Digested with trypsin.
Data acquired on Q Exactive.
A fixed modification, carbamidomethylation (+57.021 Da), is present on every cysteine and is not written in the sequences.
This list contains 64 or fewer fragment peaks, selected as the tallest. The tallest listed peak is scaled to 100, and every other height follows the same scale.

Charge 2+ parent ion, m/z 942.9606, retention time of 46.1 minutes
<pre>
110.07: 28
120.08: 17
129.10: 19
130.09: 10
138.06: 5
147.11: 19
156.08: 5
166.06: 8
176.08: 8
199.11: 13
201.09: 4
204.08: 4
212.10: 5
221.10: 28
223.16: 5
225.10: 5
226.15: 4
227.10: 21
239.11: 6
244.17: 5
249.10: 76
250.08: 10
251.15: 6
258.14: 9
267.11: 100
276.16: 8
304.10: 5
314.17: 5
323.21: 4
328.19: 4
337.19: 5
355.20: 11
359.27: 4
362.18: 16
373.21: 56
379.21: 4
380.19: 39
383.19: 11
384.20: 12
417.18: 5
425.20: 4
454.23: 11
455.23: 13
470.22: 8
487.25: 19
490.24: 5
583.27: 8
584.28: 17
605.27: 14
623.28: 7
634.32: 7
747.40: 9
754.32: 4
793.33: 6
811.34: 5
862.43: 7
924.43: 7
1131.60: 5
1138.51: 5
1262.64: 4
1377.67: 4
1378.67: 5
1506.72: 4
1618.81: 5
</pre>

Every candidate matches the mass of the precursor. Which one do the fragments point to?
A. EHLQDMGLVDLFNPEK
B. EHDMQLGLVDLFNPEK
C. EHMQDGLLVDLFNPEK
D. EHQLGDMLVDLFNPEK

The answer is A.

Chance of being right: 0.99
Matched peaks: 267.11 = b2, 249.10 = b2-H2O, 373.21 = y3, 380.19 = b3, 110.07 = imm. H, 227.10 = PE internal, 147.11 = y1, 129.10 = y1-H2O, 487.25 = y4, 120.08 = imm. F, 362.18 = b3-H2O, 605.27 = b5-H2O, 199.11 = PE-CO internal, 355.20 = y3-H2O, 130.09 = y1-NH3, 747.40 = y6, 258.14 = y2-H2O, 470.22 = y4-NH3, 276.16 = y2, 623.28 = b5, 862.43 = y7, 924.43 = b8, 634.32 = y5, 251.15 = HL internal, 239.11 = a2, 793.33 = b7-H2O, 1131.60 = y10, 212.10 = NP internal, 1378.67 = y12+i, 490.24 = b4-H2O, 223.16 = HL-CO internal, 1618.81 = y14, 304.10 = DMG internal, 811.34 = b7, 1138.51 = b10, 417.18 = DMGL internal, 1377.67 = y12, 379.21 = HLQ internal, 754.32 = b6, 1262.64 = y11, 328.19 = LVD internal